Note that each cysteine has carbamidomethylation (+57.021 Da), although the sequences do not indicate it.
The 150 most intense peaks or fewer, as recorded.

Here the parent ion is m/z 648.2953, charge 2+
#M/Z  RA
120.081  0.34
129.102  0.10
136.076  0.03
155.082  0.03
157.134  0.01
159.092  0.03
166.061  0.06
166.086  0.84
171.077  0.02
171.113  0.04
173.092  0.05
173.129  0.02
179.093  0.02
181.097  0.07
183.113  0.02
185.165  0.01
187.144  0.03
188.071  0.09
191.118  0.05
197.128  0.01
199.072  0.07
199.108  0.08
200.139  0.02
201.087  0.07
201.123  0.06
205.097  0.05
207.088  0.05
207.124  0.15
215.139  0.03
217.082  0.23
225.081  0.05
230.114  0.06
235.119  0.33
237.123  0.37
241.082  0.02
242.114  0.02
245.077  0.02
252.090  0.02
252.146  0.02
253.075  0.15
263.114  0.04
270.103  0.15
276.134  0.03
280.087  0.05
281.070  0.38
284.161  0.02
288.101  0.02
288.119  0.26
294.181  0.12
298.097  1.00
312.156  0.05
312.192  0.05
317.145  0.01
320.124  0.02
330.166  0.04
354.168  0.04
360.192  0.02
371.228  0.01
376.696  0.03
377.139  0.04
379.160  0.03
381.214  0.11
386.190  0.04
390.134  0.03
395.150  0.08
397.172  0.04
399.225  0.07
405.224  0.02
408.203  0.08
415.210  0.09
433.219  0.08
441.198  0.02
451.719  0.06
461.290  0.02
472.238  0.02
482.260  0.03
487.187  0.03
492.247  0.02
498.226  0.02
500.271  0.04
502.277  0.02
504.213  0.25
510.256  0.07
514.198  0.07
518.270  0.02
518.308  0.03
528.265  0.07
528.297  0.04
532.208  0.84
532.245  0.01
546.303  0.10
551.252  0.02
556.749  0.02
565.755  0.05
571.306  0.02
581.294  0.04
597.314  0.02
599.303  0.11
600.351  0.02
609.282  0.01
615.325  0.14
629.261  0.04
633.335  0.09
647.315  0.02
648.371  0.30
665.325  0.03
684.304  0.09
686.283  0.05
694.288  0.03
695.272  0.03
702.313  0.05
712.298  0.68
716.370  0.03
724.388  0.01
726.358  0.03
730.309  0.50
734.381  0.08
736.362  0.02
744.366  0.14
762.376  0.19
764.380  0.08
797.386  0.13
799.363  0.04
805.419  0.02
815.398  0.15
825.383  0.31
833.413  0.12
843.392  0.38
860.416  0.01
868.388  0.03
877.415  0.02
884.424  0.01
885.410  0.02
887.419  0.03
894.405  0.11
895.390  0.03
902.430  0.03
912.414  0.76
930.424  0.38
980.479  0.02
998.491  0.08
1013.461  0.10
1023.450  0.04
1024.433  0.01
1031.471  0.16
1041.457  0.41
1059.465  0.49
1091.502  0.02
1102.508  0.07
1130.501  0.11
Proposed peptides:
* CHPHPTLSEAF - 99%
Modifications: only the fixed ones | Elemental formula: C57H82N16O17S | Precursor mass error: -0.3 ppm | Intensity explained: 71% | Cleavages seen: 9 of 10 | Protein: Dihydrolipoyl dehydrogenase, mitochondrial (dld-1, O17953) | Position in protein: 469-479 | Species: Caenorhabditis elegans | Precursor neutral mass: 1294.576 Da | Specificity: one end was not made by the enzyme | Residues the ladder does not order: C1-H2
Ions assigned: 298.097 b2, 532.208 b4, 166.086 y1, 912.414 b8-H2O, 712.298 b6-H2O, 730.309 b6, 1059.465 b9, 1041.457 b9-H2O, 930.424 b8, 843.392 b7, 237.123 y2, 120.081 Imm-F, 235.119 internal-HP, 825.383 b7-H2O, 288.119 internal-SEA, 504.213 a4, 217.082 internal-SE, 1031.471 a9, 815.398 a7, 270.103 a2, 207.124 internal-HP-CO, 294.181 internal-PTL-H2O, 599.303 internal-PTLSEA, 1130.501 b10, 546.303 internal-PHPTL, 633.335 internal-PHPTLS, 998.491 y9, 199.108 internal-PT, 764.380 y7, 433.219 internal-PHPT, 395.150 b3, 181.097 internal-PT-H2O, 528.265 internal-PTLSE, 199.072 internal-SE-H2O, 399.225 internal-PTLS, 201.087 internal-EA, 514.198 b4-H2O, 1102.508 a10, 201.123 internal-LS, 312.192 internal-PTL, 312.156 internal-LSE-H2O, 702.313 a6, 280.087 b2-H2O, 565.755 b10^2+, 173.092 internal-EA-CO, 171.113 internal-PT-CO, 629.261 b5, 377.139 b3-H2O, 330.166 internal-LSE, 187.144 internal-TL-CO, 902.430 a8, 215.139 internal-TL, 556.749 b10-H2O^2+, 980.479 y9-H2O, 173.129 internal-LS-CO, 183.113 internal-LS-H2O, 197.128 internal-TL-H2O

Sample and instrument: Organism of origin: Caenorhabditis elegans. Sample details: strain: syp-4::ha(ie29); gfp::cosa-1(meIs8); genotype: HA-tagged SYP-4, GFP-tagged COSA-1; material: meiotic nuclei from germline; time: young adult (48 hours after L1); medium: peptone-enriched nematode growth medium with E. coli OP50; treatment: bait: anti-HA antibody (SYP-4::HA); extract: anti-HA immunoprecipitation, in-gel digestion. The digest was prepared with chymotrypsin.